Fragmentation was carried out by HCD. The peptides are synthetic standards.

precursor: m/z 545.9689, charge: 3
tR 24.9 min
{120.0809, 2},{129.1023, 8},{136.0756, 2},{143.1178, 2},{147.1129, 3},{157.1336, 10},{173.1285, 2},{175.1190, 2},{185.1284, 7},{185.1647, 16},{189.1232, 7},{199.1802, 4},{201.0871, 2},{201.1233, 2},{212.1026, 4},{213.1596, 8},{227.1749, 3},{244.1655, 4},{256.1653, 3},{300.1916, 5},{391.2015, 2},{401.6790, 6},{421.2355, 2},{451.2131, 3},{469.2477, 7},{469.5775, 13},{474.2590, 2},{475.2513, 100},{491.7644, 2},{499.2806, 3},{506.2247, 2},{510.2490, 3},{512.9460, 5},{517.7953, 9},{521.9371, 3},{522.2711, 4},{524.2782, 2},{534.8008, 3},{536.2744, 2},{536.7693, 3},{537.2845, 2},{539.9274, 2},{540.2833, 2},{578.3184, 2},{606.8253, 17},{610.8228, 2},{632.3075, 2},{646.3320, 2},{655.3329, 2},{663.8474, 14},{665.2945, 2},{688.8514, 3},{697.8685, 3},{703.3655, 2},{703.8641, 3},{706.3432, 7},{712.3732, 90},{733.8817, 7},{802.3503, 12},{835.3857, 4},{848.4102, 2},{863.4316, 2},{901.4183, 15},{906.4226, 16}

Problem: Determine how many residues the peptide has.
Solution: Length: 16 residues.

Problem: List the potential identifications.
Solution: VLPNGSAGVPNREGLR, 0.99

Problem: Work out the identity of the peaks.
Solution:
y1: 175.1190
a2: 185.1647
b2: 213.1596
y7^2: 421.2355
y14^3: 475.2513
y9^2: 499.2806
y15^3: 512.9460
y10^2: 534.8008
y11^2: 578.3184
y12^2: 606.8253
y13-17^2: 655.3329
y13^2: 663.8474
y14-18^2: 703.3655
y14-17^2: 703.8641
y14^2: 712.3732